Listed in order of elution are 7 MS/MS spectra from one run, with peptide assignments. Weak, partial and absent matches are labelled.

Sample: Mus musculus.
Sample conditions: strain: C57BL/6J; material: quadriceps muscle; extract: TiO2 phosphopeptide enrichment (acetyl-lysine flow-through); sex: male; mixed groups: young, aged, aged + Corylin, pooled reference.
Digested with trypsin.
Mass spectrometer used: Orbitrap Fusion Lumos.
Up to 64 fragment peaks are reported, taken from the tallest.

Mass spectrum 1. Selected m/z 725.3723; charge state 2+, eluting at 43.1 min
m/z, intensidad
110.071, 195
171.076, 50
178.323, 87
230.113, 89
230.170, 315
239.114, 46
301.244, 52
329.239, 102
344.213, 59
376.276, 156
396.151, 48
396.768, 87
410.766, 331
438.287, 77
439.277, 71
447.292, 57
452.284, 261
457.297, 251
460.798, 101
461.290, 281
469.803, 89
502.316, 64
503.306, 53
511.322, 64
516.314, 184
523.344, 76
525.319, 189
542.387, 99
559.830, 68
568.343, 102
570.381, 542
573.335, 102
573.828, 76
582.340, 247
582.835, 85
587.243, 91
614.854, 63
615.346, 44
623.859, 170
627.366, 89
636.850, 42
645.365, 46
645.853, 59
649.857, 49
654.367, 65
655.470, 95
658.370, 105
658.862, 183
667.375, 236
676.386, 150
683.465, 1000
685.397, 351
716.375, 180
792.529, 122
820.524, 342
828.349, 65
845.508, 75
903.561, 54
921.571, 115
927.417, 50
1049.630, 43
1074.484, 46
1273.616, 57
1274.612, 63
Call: (tmt)-VQLLHTQNT(ph)S (98%)
Elemental formula: C56[13C]4H102N16[15N]O22P | Calculated monoisotopic mass: 1448.7227 Da | Termini: one end was not made by the enzyme
Assigned peaks: 329.239 (b1); 457.297 (b2); 570.381 (b3); 683.465 (b4); 820.524 (b5); 410.766 (b5++); 921.571 (b6); 461.290 (b6++); 1049.630 (b7); 525.319 (b7++); 582.340 (b8++); 903.561 (b6-H2O); 452.284 (b6-H2O++); 516.314 (b7-H2O++); 573.335 (b8-H2O++); 573.828 (b8-NH3++); 623.859 (b9-H3PO4++); 301.244 (a1); 542.387 (a3); 655.470 (a4); 792.529 (a5); 676.386 (parent-H3PO4++); 230.113 (int TQ); 239.114 (int HT); 110.071 (Imm-H); 230.170 (intact tag)

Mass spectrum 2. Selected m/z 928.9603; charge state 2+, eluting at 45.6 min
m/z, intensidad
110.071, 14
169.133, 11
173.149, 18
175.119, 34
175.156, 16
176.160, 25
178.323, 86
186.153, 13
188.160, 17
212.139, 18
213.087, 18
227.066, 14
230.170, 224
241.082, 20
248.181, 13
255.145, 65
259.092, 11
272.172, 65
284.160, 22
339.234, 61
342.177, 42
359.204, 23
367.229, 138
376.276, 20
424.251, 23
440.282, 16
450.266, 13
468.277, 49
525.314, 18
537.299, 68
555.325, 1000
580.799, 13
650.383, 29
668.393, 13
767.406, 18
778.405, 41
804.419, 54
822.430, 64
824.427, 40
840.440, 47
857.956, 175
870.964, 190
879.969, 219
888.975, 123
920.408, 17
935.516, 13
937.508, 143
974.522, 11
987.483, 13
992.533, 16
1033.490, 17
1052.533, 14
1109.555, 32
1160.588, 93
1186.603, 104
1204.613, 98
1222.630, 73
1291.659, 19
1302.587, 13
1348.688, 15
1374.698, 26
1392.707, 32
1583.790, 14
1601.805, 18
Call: (tmt)-HTS(ph)LGN(deam)LGPDPVSPR (90%)
Elemental formula: C74[13C]4H127N21[15N]O28P | Calculated monoisotopic mass: 1855.9032 Da | From protein: Bestrophin-3 (Best3, Q6H1V1) | Location: 590-604 | Taxon: Mus musculus
Assigned peaks: 175.119 (y1); 272.172 (y2); 359.204 (y3); 555.325 (y5); 767.406 (y7); 824.427 (y8); 937.508 (y9); 1052.533 (y10); 1109.555 (y11); 367.229 (b1); 468.277 (b2); 920.408 (b6); 1033.490 (b7); 1302.587 (b10); 255.145 (y2-NH3); 342.177 (y3-NH3); 1291.659 (y13-H3PO4); 1392.707 (y14-H3PO4); 450.266 (b2-H2O); 537.299 (b3-H3PO4); 650.383 (b4-H3PO4); 822.430 (b6-H3PO4); 935.516 (b7-H3PO4); 992.533 (b8-H3PO4); 1204.613 (b10-H3PO4); 339.234 (a1); 440.282 (a2); 879.969 (parent-H3PO4++); 213.087 (int PD); 284.160 (int PVS); 110.071 (Imm-H); 230.170 (intact tag)

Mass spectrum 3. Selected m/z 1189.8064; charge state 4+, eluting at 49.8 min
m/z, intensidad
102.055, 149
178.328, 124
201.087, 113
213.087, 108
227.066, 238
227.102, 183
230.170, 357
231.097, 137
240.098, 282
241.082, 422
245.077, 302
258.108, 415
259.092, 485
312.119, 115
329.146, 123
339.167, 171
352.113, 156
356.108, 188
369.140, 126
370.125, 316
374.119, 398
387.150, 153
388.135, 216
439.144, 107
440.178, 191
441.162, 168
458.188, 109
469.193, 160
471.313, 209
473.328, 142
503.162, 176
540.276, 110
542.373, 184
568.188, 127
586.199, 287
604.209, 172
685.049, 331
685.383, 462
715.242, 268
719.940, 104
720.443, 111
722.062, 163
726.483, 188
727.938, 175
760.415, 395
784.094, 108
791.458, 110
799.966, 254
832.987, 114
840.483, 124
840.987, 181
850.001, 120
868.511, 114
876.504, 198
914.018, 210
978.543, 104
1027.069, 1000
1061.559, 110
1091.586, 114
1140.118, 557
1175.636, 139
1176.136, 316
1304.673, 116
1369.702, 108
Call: (tmt)-SDEETEQVEEQYEEEEEAQEEEEVQEEEK(tmt)PRPK(tmt) as its M+2 isotope (45%)
Assigned peaks: 473.328 (y2); 726.483 (y4); 542.373 (y5++); 799.966 (y9++); 914.018 (y11++); 978.543 (y12++); 791.458 (y9-NH3++); 840.987 (y10-NH3++); 102.055 (Imm-E); 230.170 (intact tag)

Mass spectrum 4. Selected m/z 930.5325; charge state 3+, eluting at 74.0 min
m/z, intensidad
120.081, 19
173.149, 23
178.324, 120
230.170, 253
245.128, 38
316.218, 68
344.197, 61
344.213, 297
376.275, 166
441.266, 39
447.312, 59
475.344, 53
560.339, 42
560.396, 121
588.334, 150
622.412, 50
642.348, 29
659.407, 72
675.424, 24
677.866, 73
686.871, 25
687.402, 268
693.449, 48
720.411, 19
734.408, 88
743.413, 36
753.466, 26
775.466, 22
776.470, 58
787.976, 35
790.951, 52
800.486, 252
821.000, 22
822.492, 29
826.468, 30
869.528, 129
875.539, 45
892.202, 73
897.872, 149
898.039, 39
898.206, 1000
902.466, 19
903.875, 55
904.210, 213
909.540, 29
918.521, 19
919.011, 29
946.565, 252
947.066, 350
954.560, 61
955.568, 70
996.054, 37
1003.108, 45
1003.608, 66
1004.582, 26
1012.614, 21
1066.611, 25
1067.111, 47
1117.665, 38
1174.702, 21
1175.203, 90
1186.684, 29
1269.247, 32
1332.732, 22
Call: (tmt)-NPFVLPGPPK(tmt)S(ph)LEVTN(deam)IAK(tmt) (90%)
Elemental formula: C118[13C]12H213N25[15N]3O36P | Calculated monoisotopic mass: 2788.5749 Da | From protein: Titin (Ttn, A2ASS6) | Location: 25603-25621 | Taxon: Mus musculus
Assigned peaks: 376.275 (y1); 447.312 (y2); 560.396 (y3); 675.424 (y4); 776.470 (y5); 875.539 (y6); 1004.582 (y7); 1117.665 (y8); 918.521 (y12++); 344.213 (b1); 441.266 (b2); 588.334 (b3); 687.402 (b4); 800.486 (b5); 954.560 (b7); 753.466 (b10++); 1186.684 (y9-H3PO4); 821.000 (y11-H3PO4++); 869.528 (y12-H3PO4++); 898.039 (y13-H3PO4++); 946.565 (y14-H3PO4++); 1003.108 (y15-H3PO4++); 1174.702 (y18-H3PO4++); 787.976 (b11-H3PO4++); 1066.611 (b16-H3PO4++); 316.218 (a1); 560.339 (a3); 659.407 (a4); 897.872 (parent-H3PO4+++); 245.128 (int PF); 344.197 (int PFV); 120.081 (Imm-F); 230.170 (intact tag); 947.066 (y14-H3PO4++ isotope); 955.568 (b7 isotope); 1003.608 (y15-H3PO4++ isotope); 1067.111 (b16-H3PO4++ isotope)

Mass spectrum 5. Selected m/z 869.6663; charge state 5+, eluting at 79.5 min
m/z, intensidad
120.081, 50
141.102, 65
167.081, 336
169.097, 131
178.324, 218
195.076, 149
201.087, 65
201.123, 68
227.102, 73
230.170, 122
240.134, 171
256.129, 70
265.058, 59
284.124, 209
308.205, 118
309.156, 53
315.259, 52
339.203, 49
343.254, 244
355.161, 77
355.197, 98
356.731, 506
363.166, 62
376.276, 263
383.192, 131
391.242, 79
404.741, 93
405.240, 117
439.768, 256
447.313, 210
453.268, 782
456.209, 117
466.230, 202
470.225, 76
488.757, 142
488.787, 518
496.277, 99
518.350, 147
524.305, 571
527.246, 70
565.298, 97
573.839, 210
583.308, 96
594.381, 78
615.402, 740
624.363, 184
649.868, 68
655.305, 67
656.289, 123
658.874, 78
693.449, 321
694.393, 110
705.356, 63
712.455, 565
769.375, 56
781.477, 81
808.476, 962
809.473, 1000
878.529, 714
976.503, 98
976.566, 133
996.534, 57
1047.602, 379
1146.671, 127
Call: (tmt)-LPPGVDPAAVTSALSPEGVLSIQATPASAQAQLPS(ph)PPAAK(tmt) as its M+1 isotope (45%) or (tmt)-LPPGVDPAAVTSALSPEGVLSIQ(deam)ATPASAQAQLPS(ph)PPAAK(tmt) (15%) or (tmt)-LPPGVDPAAVTSALSPEGVLSIQATPASAQ(deam)AQLPS(ph)PPAAK(tmt) (15%) or (tmt)-LPPGVDPAAVTSALSPEGVLSIQATPASAQAQ(deam)LPS(ph)PPAAK(tmt) (15%)
From protein: Heat shock protein beta-6 (Hspb6, Q5EBG6) | Location: 123-162 | Taxon: Mus musculus
Assigned peaks for the leading candidate: 376.276 (y1); 447.313 (y2); 518.350 (y3); 615.402 (y4); 308.205 (y4++); 712.455 (y5); 356.731 (y5++); 976.503 (y7); 488.757 (y7++); 343.254 (b1); 594.381 (b4); 693.449 (b5); 808.476 (b6); 976.566 (b8); 1047.602 (b9); 1146.671 (b10); 781.477 (y6-H3PO4); 391.242 (y6-H3PO4++); 878.529 (y7-H3PO4); 439.768 (y7-H3PO4++); 315.259 (a1); 141.102 (int PA-CO); 169.097 (int PA); 201.123 (int VT); 227.102 (int PE); 240.134 (int PAA); 256.129 (int PAS); 265.058 (int PS(ph)); 284.124 (int DPA); 339.203 (int QLP); 355.161 (int DPAA); 383.192 (int VDPA); 466.230 (int PPGVD); 496.277 (int PEGVL); 583.308 (int PEGVLS); 230.170 (intact tag); 809.473 (b6 isotope)

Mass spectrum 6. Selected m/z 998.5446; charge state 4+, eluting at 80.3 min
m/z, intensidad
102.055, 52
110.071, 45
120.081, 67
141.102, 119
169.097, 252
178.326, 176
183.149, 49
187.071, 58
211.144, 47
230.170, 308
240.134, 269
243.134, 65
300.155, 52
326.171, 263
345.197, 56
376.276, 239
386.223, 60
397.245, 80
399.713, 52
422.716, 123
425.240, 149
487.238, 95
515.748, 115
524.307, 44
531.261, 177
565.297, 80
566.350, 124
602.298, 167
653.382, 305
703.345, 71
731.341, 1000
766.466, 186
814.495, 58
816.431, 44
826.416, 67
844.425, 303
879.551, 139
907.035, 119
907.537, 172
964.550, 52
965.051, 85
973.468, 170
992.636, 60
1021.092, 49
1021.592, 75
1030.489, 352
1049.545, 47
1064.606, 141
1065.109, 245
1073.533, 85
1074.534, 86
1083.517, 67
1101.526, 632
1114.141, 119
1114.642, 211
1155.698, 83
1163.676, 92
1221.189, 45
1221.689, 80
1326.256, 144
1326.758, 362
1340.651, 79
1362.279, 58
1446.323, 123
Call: (tmt)-DADAEIEGAPAAPLDVVSLDANK(tmt)DYIIISW(kyn)K(tmt) (90%)
Elemental formula: C171[13C]12H291N38[15N]3O57 | Calculated monoisotopic mass: 3990.1446 Da | From protein: Myomesin-1 (Myom1, Q62234) | Location: 481-511 | Taxon: Mus musculus
Assigned peaks: 376.276 (y1); 566.350 (y2); 653.382 (y3); 766.466 (y4); 879.551 (y5); 992.636 (y6); 1155.698 (y7); 814.495 (y9++); 907.035 (y11++); 964.550 (y12++); 1021.092 (y13++); 1064.606 (y14++); 1114.141 (y15++); 1163.676 (y16++); 1221.189 (y17++); 1326.256 (y19++); 345.197 (b1); 531.261 (b3); 602.298 (b4); 731.341 (b5); 844.425 (b6); 973.468 (b7); 1030.489 (b8); 1101.526 (b9); 1340.651 (b12); 826.416 (b6-H2O); 1083.517 (b9-H2O); 703.345 (a5); 816.431 (a6); 1073.533 (a9); 141.102 (int AP-CO); 169.097 (int AP); 183.149 (int PL-CO); 187.071 (int AD); 211.144 (int PL); 240.134 (int APA); 243.134 (int EI); 300.155 (int IEG); 326.171 (int PLD); 425.240 (int PLDV); 524.307 (int PLDVV); 565.297 (int PAAPLD); 102.055 (Imm-E); 230.170 (intact tag); 907.537 (y11++ isotope); 965.051 (y12++ isotope); 1021.592 (y13++ isotope); 1065.109 (y14++ isotope); 1074.534 (a9 isotope); 1114.642 (y15++ isotope); 1221.689 (y17++ isotope); 1326.758 (y19++ isotope)

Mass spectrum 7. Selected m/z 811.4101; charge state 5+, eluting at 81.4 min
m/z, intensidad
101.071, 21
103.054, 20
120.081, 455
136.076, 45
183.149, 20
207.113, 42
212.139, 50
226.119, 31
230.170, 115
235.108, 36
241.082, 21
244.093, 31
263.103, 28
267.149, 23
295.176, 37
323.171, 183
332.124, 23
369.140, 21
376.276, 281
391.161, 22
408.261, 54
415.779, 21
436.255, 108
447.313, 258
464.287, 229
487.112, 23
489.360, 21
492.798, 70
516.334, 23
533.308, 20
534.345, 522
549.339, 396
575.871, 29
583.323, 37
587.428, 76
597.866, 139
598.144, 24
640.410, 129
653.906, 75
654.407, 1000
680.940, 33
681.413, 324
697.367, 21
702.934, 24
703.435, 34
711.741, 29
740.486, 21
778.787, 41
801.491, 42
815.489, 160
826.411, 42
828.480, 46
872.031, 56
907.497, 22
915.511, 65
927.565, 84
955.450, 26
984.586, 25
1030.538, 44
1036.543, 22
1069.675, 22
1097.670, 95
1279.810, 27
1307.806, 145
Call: (tmt)-K(tmt)PQN(deam)GIPLPPQIFNEEQYC(mmts)GDFDSFFSAK(tmt) as its M+2 isotope (85%)
Elemental formula: C177[13C]12H279N38[15N]3O53S2 | Calculated monoisotopic mass: 4050.0152 Da | From protein: SH3 domain-binding glutamic acid-rich protein (Sh3bgr, Q9WUZ7) | Location: 58-86 | Taxon: Mus musculus
Assigned peaks: 376.276 (y1); 447.313 (y2); 534.345 (y3); 681.413 (y4); 828.480 (y5); 915.511 (y6); 1030.538 (y7); 587.428 (b1); 927.565 (b4); 464.287 (b4++); 984.586 (b5); 492.798 (b5++); 1097.670 (b6); 549.339 (b6++); 597.866 (b7++); 1307.806 (b8); 654.407 (b8++); 702.934 (b9++); 815.489 (b11++); 872.031 (b12++); 516.334 (y3-H2O); 1069.675 (a6); 1279.810 (a8); 207.113 (int SF-CO); 226.119 (int PQ); 235.108 (int SF); 244.093 (int QN(deam)); 263.103 (int DF); 323.171 (int PPQ); 391.161 (int FNE); 436.255 (int LPPQ); 533.308 (int PLPPQ); 583.323 (int PPQIF); 697.367 (int PPQIFN); 101.071 (Imm-Q); 120.081 (Imm-F); 136.076 (Imm-Y); 230.170 (intact tag); 703.435 (b9++ isotope)